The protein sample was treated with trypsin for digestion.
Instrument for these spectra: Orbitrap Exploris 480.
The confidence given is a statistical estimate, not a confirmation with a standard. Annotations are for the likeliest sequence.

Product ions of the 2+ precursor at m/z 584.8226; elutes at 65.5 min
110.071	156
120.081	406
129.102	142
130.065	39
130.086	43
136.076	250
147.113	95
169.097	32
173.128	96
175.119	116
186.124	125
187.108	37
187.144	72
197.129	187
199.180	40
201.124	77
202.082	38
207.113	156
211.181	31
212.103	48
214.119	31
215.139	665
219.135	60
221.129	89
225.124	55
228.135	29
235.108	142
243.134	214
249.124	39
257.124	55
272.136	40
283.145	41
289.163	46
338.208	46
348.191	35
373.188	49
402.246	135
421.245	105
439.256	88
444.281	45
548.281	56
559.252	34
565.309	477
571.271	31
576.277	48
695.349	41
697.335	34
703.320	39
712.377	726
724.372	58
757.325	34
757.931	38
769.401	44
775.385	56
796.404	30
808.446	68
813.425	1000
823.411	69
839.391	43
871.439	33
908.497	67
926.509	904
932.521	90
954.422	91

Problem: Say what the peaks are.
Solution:
mz,ion
175.12,y(1)+
289.16,y(2)+
402.25,y(3)+
565.31,y(4)+
712.38,y(5)+
813.43,y(6)+
926.51,y(7)+
243.13,b(2)+
272.14,y(2)-NH3+
548.28,y(4)-NH3+
695.35,y(5)-NH3+
796.40,y(6)-NH3+
908.50,y(7)-H2O+
225.12,b(2)-H2O+
338.21,b(3)-H2O+
439.26,b(4)-H2O+
215.14,a(2)+
221.13,int. TF-CO
228.14,int. LN
249.12,int. TF
120.08,imm. F
136.08,imm. Y

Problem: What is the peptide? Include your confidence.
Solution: EILTFYLNR
Reliability: 0.99
Competing matches: none

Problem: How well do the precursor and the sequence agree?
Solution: The theoretical m/z is 584.8217, which gives an error of +1.6 ppm.

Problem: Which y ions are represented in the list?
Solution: y1, y2, y3, y4, y5, y6 and y7.

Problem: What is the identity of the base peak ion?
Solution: m/z 813.425 is due to y(6)+, that is, the last 6 residues (TFYLNR), charge 1+.

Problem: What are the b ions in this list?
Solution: b2.